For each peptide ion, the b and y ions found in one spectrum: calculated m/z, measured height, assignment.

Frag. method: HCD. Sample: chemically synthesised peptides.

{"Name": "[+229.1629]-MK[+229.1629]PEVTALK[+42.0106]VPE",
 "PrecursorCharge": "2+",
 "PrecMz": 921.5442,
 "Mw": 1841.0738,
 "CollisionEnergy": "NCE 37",
 "peak_list": {"1597.98": [1, "b10"], "1498.91": [6, "b9"], "1328.80": [15, "b8"], "1215.72": [13, "b7"], "1144.68": [7, "b6"], "1043.63": [6, "b5"], "944.56": [6, "b4"], "799.49": [2, "b10^2+"], "749.96": [30, "b9^2+"], "741.44": [1, "y11^2+"], "718.47": [27, "b2"], "664.90": [52, "b8^2+"], "608.36": [97, "b7^2+"], "572.84": [39, "b6^2+"], "361.21": [4, "b1"], "344.18": [5, "y3"], "245.11": [100, "y2"], "148.06": [2, "y1"]}}

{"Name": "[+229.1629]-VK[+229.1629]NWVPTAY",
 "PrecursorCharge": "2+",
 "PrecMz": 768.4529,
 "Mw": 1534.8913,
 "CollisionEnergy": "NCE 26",
 "peak_list": {"1207.67": [2, "y8"], "1085.69": [42, "b5"], "986.62": [11, "b4"], "800.54": [3, "b3"], "686.50": [1, "b2"], "677.92": [26, "b8^2+"], "642.40": [25, "b7^2+"], "591.87": [3, "b6^2+"], "550.29": [2, "y5"], "543.35": [100, "b5^2+"], "493.81": [28, "b4^2+"], "451.22": [36, "y4"], "354.17": [2, "y3"], "329.24": [2, "b1"], "253.12": [3, "y2"], "182.08": [1, "y1"]}}

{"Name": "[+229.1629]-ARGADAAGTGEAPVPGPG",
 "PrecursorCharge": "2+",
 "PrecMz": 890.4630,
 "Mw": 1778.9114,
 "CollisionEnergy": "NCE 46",
 "peak_list": {"1186.60": [6, "b11"], "1057.56": [2, "b10"], "899.49": [1, "b8"], "771.43": [1, "b6"], "700.39": [20, "b5"], "629.32": [2, "b12^2+"], "593.80": [12, "b11^2+"], "585.37": [2, "b4"], "529.28": [9, "b10^2+"], "500.77": [4, "b9^2+"], "457.31": [4, "b2"], "327.17": [22, "y4"], "301.21": [4, "b1"], "230.11": [49, "y3"], "173.09": [100, "y2"]}}

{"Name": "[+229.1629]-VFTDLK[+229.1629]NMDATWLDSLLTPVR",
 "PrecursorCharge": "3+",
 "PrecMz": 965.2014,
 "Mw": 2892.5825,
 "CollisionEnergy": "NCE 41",
 "peak_list": {"1731.87": [4, "y15"], "1617.83": [6, "y14"], "1486.79": [8, "y13"], "1371.76": [30, "y12"], "1300.73": [8, "y11"], "1209.65": [3, "y19^2+"], "1199.68": [13, "y10"], "1101.61": [9, "y17^2+"], "1098.57": [5, "b15^2+"], "1055.06": [17, "b14^2+"], "1013.60": [15, "y9"], "997.54": [4, "b13^2+"], "941.00": [7, "b12^2+"], "900.51": [19, "y8"], "847.96": [31, "b11^2+"], "805.47": [14, "b5"], "797.44": [21, "b10^2+"], "785.49": [100, "y7"], "761.92": [61, "b9^2+"], "704.41": [4, "b8^2+"], "698.46": [6, "y6"], "692.38": [73, "b4"], "638.89": [18, "b7^2+"], "585.37": [11, "y5"], "581.87": [15, "b6^2+"], "577.35": [10, "b3"], "476.31": [25, "b2"], "472.29": [13, "y4"], "371.24": [31, "y3"], "329.24": [53, "b1"], "175.12": [42, "y1"]}}

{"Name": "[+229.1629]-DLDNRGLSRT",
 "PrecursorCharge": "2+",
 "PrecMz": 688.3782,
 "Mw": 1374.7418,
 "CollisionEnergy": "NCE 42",
 "peak_list": {"1100.59": [13, "b8"], "1031.56": [4, "y9"], "918.48": [3, "y8"], "843.45": [3, "b5"], "803.45": [10, "y7"], "689.41": [13, "y6"], "687.35": [17, "b4"], "628.85": [28, "b9^2+"], "573.31": [100, "b3"], "550.80": [6, "b8^2+"], "533.30": [20, "y5"], "516.28": [29, "y9^2+"], "507.28": [5, "b7^2+"], "476.28": [6, "y4"], "458.28": [19, "b2"], "422.23": [4, "b5^2+"], "402.23": [34, "y7^2+"], "363.20": [4, "y3"], "345.20": [59, "b1"], "276.17": [4, "y2"], "120.07": [3, "y1"]}}

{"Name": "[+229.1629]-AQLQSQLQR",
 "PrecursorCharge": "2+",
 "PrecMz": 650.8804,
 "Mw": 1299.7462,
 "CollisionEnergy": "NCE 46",
 "peak_list": {"1000.55": [3, "y8"], "885.50": [7, "b6"], "872.49": [4, "y7"], "759.41": [5, "y6"], "757.44": [14, "b5"], "670.41": [27, "b4"], "631.35": [7, "y5"], "544.32": [4, "y4"], "542.35": [44, "b3"], "429.27": [100, "b2"], "416.26": [8, "y3"], "303.18": [11, "y2"], "301.21": [50, "b1"], "175.12": [67, "y1"]}}

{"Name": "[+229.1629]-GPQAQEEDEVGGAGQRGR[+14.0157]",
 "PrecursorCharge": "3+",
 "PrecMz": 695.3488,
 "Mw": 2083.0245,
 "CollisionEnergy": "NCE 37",
 "peak_list": {"1312.62": [1, "b10"], "1213.55": [16, "b9"], "1084.51": [27, "b8"], "1000.53": [5, "y10"], "969.48": [10, "b7"], "948.46": [3, "b17^2+"], "919.95": [4, "b16^2+"], "899.43": [8, "y17^2+"], "871.49": [5, "y9"], "840.44": [21, "b6"], "786.87": [6, "y15^2+"], "772.42": [16, "y8"], "751.35": [2, "y14^2+"], "715.40": [5, "y7"], "711.40": [42, "b5"], "687.32": [4, "y13^2+"], "658.37": [2, "y6"], "622.80": [14, "y12^2+"], "587.34": [5, "y5"], "583.34": [52, "b4"], "558.28": [19, "y11^2+"], "512.30": [64, "b3"], "500.77": [100, "y10^2+"], "436.25": [57, "y9^2+"], "402.26": [3, "y3"], "386.71": [16, "y8^2+"], "384.24": [4, "b2"], "358.20": [9, "y7^2+"], "329.69": [7, "y6^2+"], "294.17": [6, "y5^2+"], "287.19": [37, "b1"], "265.66": [2, "y4^2+"], "246.16": [19, "y2"], "201.63": [3, "y3^2+"], "189.13": [22, "y1"]}}

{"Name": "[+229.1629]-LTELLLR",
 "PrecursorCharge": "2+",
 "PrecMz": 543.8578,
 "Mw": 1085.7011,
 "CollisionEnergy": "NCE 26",
 "peak_list": {"912.60": [61, "b6"], "799.51": [76, "b5"], "744.46": [32, "y6"], "686.43": [32, "b4"], "643.41": [6, "y5"], "573.34": [47, "b3"], "514.37": [40, "y4"], "444.30": [6, "b2"], "401.29": [5, "y3"], "343.25": [34, "b1"], "288.20": [4, "y2"], "175.12": [100, "y1"]}}

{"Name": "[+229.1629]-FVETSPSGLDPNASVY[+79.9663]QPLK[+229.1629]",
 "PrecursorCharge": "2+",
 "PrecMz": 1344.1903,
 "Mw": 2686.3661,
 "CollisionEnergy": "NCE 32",
 "peak_list": {"1981.98": [1, "y16"], "1973.91": [2, "b16"], "1894.95": [7, "y15"], "1797.90": [2, "y14"], "1730.88": [4, "b15"], "1710.87": [3, "y13"], "1653.85": [2, "y12"], "1631.81": [4, "b14"], "1544.78": [5, "b13"], "1540.76": [8, "y11"], "1473.74": [4, "b12"], "1425.73": [69, "y10"], "1262.65": [100, "b10"], "1214.64": [8, "y8"], "1147.62": [16, "b9"], "1143.60": [11, "y7"], "1056.57": [5, "y6"], "1034.54": [8, "b8"], "991.50": [1, "y16^2+"], "977.51": [7, "b7"], "957.50": [17, "y5"], "947.98": [4, "y15^2+"], "890.48": [1, "b6"], "793.43": [50, "b5"], "714.47": [14, "y4"], "706.40": [26, "b4"], "605.35": [28, "b3"], "586.41": [77, "y3"], "489.36": [3, "y2"], "476.31": [19, "b2"], "377.24": [18, "b1"], "376.28": [46, "y1"]}}

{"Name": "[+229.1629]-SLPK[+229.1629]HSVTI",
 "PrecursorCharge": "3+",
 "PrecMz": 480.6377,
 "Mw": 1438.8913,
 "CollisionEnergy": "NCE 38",
 "peak_list": {"604.38": [3, "b7^2+"], "554.85": [17, "b6^2+"], "511.33": [25, "b5^2+"], "442.80": [100, "b4^2+"], "430.29": [10, "b2"], "317.20": [3, "b1"], "233.15": [11, "y2"], "132.10": [3, "y1"]}}

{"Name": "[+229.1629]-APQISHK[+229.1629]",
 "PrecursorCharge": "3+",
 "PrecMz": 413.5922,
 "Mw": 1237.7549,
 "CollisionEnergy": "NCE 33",
 "peak_list": {"726.43": [16, "b5"], "713.45": [7, "y4"], "639.40": [21, "b4"], "600.37": [55, "y3"], "526.32": [100, "b3"], "513.33": [57, "y2"], "469.78": [11, "y6^2+"], "398.26": [5, "b2"], "376.28": [75, "y1"], "357.23": [5, "y4^2+"], "301.21": [38, "b1"], "300.69": [35, "y3^2+"], "257.17": [49, "y2^2+"]}}